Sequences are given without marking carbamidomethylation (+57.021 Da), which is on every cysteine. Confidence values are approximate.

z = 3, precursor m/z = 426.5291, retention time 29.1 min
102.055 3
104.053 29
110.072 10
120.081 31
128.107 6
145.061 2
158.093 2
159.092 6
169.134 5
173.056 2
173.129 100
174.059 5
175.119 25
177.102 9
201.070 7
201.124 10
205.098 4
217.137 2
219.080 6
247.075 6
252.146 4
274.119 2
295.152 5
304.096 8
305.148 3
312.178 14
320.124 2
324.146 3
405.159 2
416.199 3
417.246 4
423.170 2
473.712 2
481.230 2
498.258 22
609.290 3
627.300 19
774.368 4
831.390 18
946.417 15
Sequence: SLMDGFEWHR, 99%
PTMs: none; Precursor error: -0.3 ppm; Share of listed intensity explained: 90%; Cleavages seen: 8 of 9; Protein: Klotho (KL, Q9UEF7); Species: Homo sapiens; Observed mass: 1276.565 Da
Fragment ions: [(102.055, "immonium E"), (104.053, "immonium M"), (110.072, "immonium H"), (120.081, "immonium F"), (145.061, "int. DG-CO"), (158.093, "y1-NH3"), (159.092, "immonium W"), (173.056, "int. DG"), (173.129, "a2"), (175.119, "y1"), (177.102, "int. GF-CO"), (201.124, "b2"), (205.098, "int. GF"), (219.080, "int. MD-CO"), (247.075, "int. MD"), (295.152, "y2-NH3"), (304.096, "int. MDG"), (305.148, "y4-H2O++"), (312.178, "y2"), (320.124, "int. DGF"), (324.146, "int. WH"), (416.199, "y6++"), (473.712, "y7++"), (481.230, "y3-NH3"), (498.258, "y3"), (609.290, "y4-H2O"), (627.300, "y4"), (774.368, "y5"), (831.390, "y6"), (946.417, "y7")]

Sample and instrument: Source species: Homo sapiens. Study of full-length transmembrane alpha-Klotho expression across human tissues and primary cells, using antibody methods plus targeted PRM mass spectrometry. Gel bands of 75-150 kDa were digested and analysed to detect full-length isoform-specific peptides. Recombinant human alpha-Klotho served as reference control. How were the ions fragmented? By HCD.